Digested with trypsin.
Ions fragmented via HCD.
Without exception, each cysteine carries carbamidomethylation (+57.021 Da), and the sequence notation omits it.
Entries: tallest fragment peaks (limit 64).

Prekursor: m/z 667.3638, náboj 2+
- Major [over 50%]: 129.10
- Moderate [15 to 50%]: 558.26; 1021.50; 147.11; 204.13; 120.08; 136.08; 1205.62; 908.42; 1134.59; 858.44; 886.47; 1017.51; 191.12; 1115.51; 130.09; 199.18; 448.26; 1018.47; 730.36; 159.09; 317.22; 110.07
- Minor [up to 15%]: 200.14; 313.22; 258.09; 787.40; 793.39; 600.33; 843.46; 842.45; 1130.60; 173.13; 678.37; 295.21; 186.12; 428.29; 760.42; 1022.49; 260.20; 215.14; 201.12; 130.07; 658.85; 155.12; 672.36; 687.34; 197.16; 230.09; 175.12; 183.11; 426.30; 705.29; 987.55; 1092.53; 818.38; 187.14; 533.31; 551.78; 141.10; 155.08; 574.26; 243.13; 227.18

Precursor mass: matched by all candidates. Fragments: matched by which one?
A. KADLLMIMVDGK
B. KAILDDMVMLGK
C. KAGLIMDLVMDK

It is B, KAILDDMVMLGK. Tally of matched b and y ions: 7 for A, 17 for B and 4 for C.

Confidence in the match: near certain
Interpreted peaks: 129.10 y1-H2O, 130.09 y1-NH3, 147.11 y1, 183.11 b2-NH3, 186.12 y2-H2O, 199.18 IL-CO internal, 200.14 b2, 204.13 y2, 227.18 IL internal, 295.21 b3-H2O, 313.22 b3, 317.22 y3, 426.30 b4, 448.26 y4, 658.85 precursor-NH3++, 678.37 y6, 787.40 b7, 793.39 y7, 886.47 b8, 908.42 y8, 1017.51 b9, 1021.50 y9, 1130.60 b10, 1134.59 y10, 1205.62 y11